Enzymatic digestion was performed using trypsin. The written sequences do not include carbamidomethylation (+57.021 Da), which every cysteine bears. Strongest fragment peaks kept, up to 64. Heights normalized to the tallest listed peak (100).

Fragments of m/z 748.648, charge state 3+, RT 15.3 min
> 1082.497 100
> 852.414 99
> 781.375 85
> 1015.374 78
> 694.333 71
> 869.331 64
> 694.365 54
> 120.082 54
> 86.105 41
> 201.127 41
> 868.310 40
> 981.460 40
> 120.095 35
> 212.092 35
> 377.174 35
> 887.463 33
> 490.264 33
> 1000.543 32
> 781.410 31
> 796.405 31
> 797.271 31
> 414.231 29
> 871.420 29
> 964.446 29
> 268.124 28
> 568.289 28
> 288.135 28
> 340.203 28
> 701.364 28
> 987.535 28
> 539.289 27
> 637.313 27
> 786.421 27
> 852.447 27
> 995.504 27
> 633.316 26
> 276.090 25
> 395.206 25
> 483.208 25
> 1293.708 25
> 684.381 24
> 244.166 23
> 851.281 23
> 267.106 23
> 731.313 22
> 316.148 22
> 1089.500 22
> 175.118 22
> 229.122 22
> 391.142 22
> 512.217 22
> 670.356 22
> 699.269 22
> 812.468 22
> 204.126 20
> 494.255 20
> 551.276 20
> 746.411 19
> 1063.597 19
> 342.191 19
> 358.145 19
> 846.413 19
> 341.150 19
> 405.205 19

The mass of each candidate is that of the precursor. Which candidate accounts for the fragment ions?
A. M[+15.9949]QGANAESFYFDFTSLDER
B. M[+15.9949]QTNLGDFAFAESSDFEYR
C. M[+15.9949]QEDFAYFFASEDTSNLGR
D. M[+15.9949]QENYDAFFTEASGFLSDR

Answer: D
Matched b and y ions stand at 1 for A, 1 for B, 1 for C and 10 for D.

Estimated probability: 99%
Ions assigned: {"120.082": "F immonium", "175.118": "y1", "316.148": "LSD internal", "377.174": "y3", "490.264": "y4", "637.313": "y5", "694.333": "y6", "781.375": "y7", "797.271": "b6", "851.281": "b7-NH3", "852.414": "y8", "868.310": "b7", "964.446": "y9-NH3", "981.460": "y9", "1015.374": "b8", "1082.497": "y10"}